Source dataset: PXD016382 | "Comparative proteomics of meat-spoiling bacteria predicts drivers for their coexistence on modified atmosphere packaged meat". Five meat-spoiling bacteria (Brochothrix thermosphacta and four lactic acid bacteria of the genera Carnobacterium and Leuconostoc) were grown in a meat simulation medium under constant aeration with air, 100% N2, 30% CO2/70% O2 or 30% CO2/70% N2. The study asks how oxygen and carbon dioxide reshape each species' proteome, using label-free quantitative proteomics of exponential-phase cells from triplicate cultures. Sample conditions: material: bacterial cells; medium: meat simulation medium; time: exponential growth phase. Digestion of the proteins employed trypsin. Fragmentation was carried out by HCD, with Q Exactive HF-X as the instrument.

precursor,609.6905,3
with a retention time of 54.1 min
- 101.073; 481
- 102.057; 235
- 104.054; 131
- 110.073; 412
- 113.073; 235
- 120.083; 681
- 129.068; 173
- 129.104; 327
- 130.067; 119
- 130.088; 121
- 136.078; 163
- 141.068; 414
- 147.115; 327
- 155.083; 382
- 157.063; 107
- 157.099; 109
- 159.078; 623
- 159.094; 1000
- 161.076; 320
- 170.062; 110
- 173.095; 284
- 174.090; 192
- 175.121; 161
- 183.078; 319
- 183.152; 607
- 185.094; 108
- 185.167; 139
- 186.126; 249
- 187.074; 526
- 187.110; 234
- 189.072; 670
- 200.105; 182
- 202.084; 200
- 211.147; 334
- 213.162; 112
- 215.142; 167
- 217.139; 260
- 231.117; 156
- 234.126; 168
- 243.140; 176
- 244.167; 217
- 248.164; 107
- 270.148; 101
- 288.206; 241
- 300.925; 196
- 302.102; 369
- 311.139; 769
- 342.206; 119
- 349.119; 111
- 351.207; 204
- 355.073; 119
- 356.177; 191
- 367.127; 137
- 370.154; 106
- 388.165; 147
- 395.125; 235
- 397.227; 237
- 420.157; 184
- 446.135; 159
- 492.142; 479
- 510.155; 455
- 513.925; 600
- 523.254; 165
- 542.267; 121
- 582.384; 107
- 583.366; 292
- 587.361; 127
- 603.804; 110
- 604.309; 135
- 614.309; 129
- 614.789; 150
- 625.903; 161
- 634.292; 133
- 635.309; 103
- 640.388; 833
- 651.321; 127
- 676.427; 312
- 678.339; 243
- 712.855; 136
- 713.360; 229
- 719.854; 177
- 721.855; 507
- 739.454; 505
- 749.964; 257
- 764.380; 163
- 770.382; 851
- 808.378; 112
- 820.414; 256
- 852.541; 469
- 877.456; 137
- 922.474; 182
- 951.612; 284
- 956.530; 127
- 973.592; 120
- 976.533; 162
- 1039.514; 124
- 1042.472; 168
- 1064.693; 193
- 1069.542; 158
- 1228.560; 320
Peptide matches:
1) EAQFTSVLVLVGPNKPK (0.99)
Modifications: none | Formula: C84H139N21O24 | Calculated mass: 1826.0302 Da | Explained intensity: 28% | From protein: Multifunctional fusion protein (murI, A0ABP2B836)
Peaks accounted for: 101.073 = imm(Q), 102.057 = a1, 120.083 = imm(F), 129.104 = y1-H2O, 130.088 = y1-NH3, 147.115 = y1, 173.095 = a2, 183.078 = b2-H2O, 244.167 = y2, 311.139 = b3-H2O, 397.227 = internal-GPNK, 582.384 = y11++, 583.366 = y5, 625.903 = y12++, 640.388 = y6, 676.427 = y13++, 739.454 = y7, 749.964 = y14++, 852.541 = y8, 951.612 = y9, 1064.693 = y10